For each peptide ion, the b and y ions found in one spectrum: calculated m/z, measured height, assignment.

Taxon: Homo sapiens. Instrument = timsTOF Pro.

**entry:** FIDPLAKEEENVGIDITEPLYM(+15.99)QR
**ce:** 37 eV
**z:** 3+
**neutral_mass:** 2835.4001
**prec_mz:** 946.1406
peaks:
m/z 450.213 (48) (y3)
m/z 586.324 (24) (b5)
m/z 613.276 (29) (y4)
m/z 643.817 (42) (b11++)
m/z 657.361 (58) (b6)
m/z 693.351 (58) (b12++)
m/z 721.862 (64) (b13++)
m/z 726.360 (59) (y5)
m/z 726.364 (47) (y12++)
m/z 775.898 (18) (y13++)
m/z 785.456 (33) (b7)
m/z 823.413 (100) (y6)
m/z 835.917 (59) (b15++)
m/z 914.498 (76) (b8)
m/z 942.983 (61) (b17++)
m/z 952.456 (37) (y7)
m/z 1053.503 (23) (y8)
m/z 1166.587 (34) (y9)
m/z 1172.583 (24) (b10)
m/z 1281.614 (37) (y10)
m/z 1385.695 (14) (b12)
m/z 1394.698 (7) (y11)
m/z 1451.720 (28) (y12)

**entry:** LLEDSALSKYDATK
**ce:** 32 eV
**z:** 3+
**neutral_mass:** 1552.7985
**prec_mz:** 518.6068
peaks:
m/z 319.198 (81) (y3)
m/z 434.225 (84) (y4)
m/z 542.288 (100) (y10++)
m/z 597.288 (8) (y5)
m/z 725.383 (24) (y6)
m/z 812.415 (85) (y7)
m/z 1083.568 (59) (y10)
m/z 1198.595 (96) (y11)

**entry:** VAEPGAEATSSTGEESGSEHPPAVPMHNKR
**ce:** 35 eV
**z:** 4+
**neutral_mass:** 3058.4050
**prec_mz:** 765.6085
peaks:
m/z 300.155 (90) (b3)
m/z 391.708 (83) (y6++)
m/z 525.287 (74) (y9++)
m/z 554.316 (14) (y4)
m/z 654.309 (33) (b7)
m/z 685.356 (24) (y5)
m/z 706.864 (25) (y12++)
m/z 725.346 (50) (b8)
m/z 778.891 (70) (y14++)
m/z 782.409 (58) (y6)
m/z 822.407 (28) (y15++)
m/z 826.394 (24) (b9)
m/z 881.477 (69) (y7)
m/z 886.928 (100) (y16++)
m/z 951.450 (46) (y17++)
m/z 979.961 (59) (y18++)
m/z 1000.458 (26) (b11)
m/z 1049.567 (17) (y9)
m/z 1074.000 (65) (y20++)
m/z 1089.975 (75) (b23++)
m/z 1117.516 (96) (y21++)
m/z 1146.620 (42) (y10)
m/z 1168.040 (97) (y22++)

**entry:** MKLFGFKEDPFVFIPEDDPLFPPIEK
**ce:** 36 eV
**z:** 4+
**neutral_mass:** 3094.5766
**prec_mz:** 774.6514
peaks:
m/z 292.176 (100) (y5++)
m/z 365.710 (81) (y6++)
m/z 373.227 (47) (b3)
m/z 470.779 (58) (y8++)
m/z 486.292 (38) (y4)
m/z 520.295 (6) (b4)
m/z 583.345 (66) (y5)
m/z 670.839 (7) (b11++)
m/z 698.853 (34) (y12++)
m/z 720.373 (54) (b12++)
m/z 730.413 (30) (y6)
m/z 843.497 (21) (y7)
m/z 850.449 (57) (b14++)
m/z 852.480 (44) (b7)
m/z 1021.011 (45) (b17++)
m/z 1096.550 (23) (b9)
m/z 1170.604 (19) (y10)
m/z 1396.699 (35) (y12)

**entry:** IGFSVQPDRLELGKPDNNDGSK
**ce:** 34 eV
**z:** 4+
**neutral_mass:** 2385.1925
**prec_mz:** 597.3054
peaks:
m/z 423.683 (79) (y8++)
m/z 487.731 (59) (y9++)
m/z 634.279 (14) (y6)
m/z 749.306 (49) (y7)
m/z 846.359 (100) (y8)
m/z 877.937 (66) (y16++)
m/z 933.989 (56) (b17++)
m/z 941.966 (57) (y17++)
m/z 1031.475 (32) (y10)
m/z 1273.602 (31) (y12)
m/z 1412.753 (25) (b13)

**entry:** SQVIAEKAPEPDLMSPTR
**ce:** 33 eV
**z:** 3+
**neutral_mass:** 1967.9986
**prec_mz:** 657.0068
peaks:
m/z 216.098 (68) (b2)
m/z 315.166 (34) (b3)
m/z 458.731 (69) (y8++)
m/z 460.251 (92) (y4)
m/z 571.779 (76) (y10++)
m/z 591.292 (64) (y5)
m/z 633.322 (65) (b12++)
m/z 704.376 (37) (y6)
m/z 771.385 (76) (y14++)
m/z 819.403 (37) (y7)
m/z 827.462 (50) (b8)
m/z 827.927 (100) (y15++)
m/z 877.461 (77) (y16++)
m/z 916.456 (41) (y8)
m/z 1142.551 (46) (y10)
m/z 1213.588 (39) (y11)

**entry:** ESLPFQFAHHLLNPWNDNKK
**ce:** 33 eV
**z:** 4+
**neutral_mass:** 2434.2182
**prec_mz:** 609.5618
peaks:
m/z 451.230 (48) (y7++)
m/z 504.278 (36) (y4)
m/z 618.321 (100) (y5)
m/z 621.336 (22) (y10++)
m/z 804.400 (57) (y6)
m/z 901.453 (46) (y7)
m/z 1005.011 (38) (y16++)
m/z 1015.496 (63) (y8)
m/z 1128.580 (6) (y9)

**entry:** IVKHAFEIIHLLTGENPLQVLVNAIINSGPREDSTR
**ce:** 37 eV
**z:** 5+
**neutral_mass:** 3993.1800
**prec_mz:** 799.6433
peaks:
m/z 363.199 (47) (y3)
m/z 559.763 (38) (y10++)
m/z 594.848 (38) (b10++)
m/z 672.847 (60) (y12++)
m/z 696.419 (32) (b6)
m/z 708.365 (51) (y13++)
m/z 765.387 (61) (y14++)
m/z 814.921 (51) (y15++)
m/z 825.462 (36) (b7)
m/z 851.488 (39) (b15++)
m/z 871.463 (100) (y16++)
m/z 908.509 (13) (b16++)
m/z 920.997 (37) (y17++)
m/z 938.546 (29) (b8)
m/z 957.036 (57) (b17++)
m/z 985.027 (59) (y18++)
m/z 1013.578 (75) (b18++)
m/z 1077.607 (29) (b19++)
m/z 1127.141 (67) (b20++)

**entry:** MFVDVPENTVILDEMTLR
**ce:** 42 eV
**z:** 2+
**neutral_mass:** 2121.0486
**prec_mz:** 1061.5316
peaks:
m/z 493.212 (65) (b4)
m/z 592.280 (61) (b5)
m/z 649.334 (64) (y5)
m/z 689.333 (100) (b6)
m/z 764.361 (98) (y6)
m/z 877.445 (75) (y7)
m/z 932.418 (55) (b8)
m/z 990.529 (62) (y8)
m/z 1033.466 (10) (b9)
m/z 1190.645 (23) (y10)
m/z 1530.783 (42) (y13)

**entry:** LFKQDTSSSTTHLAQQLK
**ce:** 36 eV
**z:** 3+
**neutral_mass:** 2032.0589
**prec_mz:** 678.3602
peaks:
m/z 259.160 (50) (b4++)
m/z 388.255 (47) (y3)
m/z 389.255 (69) (b3)
m/z 419.251 (80) (y7++)
m/z 516.314 (32) (y4)
m/z 587.351 (68) (y5)
m/z 650.846 (72) (y12++)
m/z 667.323 (100) (b12++)
m/z 700.435 (34) (y6)
m/z 758.884 (53) (y14++)
m/z 759.383 (82) (b14++)
m/z 822.913 (13) (y15++)
m/z 837.494 (39) (y7)
m/z 887.442 (73) (b16++)
m/z 938.542 (50) (y8)
m/z 960.495 (63) (y17++)
m/z 1213.654 (6) (y11)

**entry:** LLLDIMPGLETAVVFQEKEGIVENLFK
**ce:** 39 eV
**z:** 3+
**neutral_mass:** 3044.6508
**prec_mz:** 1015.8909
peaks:
m/z 227.175 (24) (b2)
m/z 294.181 (18) (y2)
m/z 340.259 (17) (b3)
m/z 407.265 (8) (y3)
m/z 455.286 (100) (b4)
m/z 521.308 (6) (y4)
m/z 568.370 (72) (b5)
m/z 650.351 (14) (y5)
m/z 699.411 (93) (b6)
m/z 749.419 (8) (y6)
m/z 790.920 (24) (y13++)
m/z 796.464 (13) (b7)
m/z 840.454 (11) (y14++)
m/z 853.485 (22) (b8)
m/z 925.507 (21) (y16++)
m/z 966.569 (12) (b9)
m/z 976.030 (16) (y17++)
m/z 1040.552 (13) (y18++)
m/z 1095.612 (12) (b10)
m/z 1097.094 (2) (y19++)
m/z 1125.604 (14) (y20++)
m/z 1174.131 (75) (y21++)
m/z 1239.651 (20) (y22++)
m/z 1296.193 (24) (y23++)
m/z 1353.707 (18) (y24++)
m/z 1410.249 (15) (y25++)
m/z 1580.832 (8) (y13)
m/z 1679.900 (5) (y14)

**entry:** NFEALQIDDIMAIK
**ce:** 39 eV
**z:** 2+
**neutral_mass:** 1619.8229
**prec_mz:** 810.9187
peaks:
m/z 262.119 (100) (b2)
m/z 391.161 (50) (b3)
m/z 462.198 (7) (b4)
m/z 462.274 (43) (y4)
m/z 575.282 (67) (b5)
m/z 575.359 (44) (y5)
m/z 690.385 (52) (y6)
m/z 703.341 (87) (b6)
m/z 805.412 (49) (y7)
m/z 918.496 (77) (y8)
m/z 1046.479 (27) (b9)
m/z 1046.555 (62) (y9)
m/z 1159.563 (7) (b10)
m/z 1159.639 (63) (y10)
m/z 1359.719 (16) (y12)

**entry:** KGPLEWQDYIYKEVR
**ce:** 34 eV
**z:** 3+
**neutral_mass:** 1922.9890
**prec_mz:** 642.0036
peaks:
m/z 283.176 (100) (b3)
m/z 403.230 (51) (y3)
m/z 485.771 (67) (y7++)
m/z 525.303 (84) (b5)
m/z 531.325 (48) (y4)
m/z 607.314 (92) (y9++)
m/z 694.388 (58) (y5)
m/z 700.354 (71) (y10++)
m/z 711.382 (48) (b6)
m/z 807.472 (90) (y6)
m/z 839.441 (35) (b7)
m/z 869.944 (86) (y13++)
m/z 898.454 (38) (y14++)
m/z 954.468 (63) (b8)
m/z 970.536 (70) (y7)
m/z 1085.563 (48) (y8)
m/z 1117.531 (47) (b9)
m/z 1230.615 (43) (b10)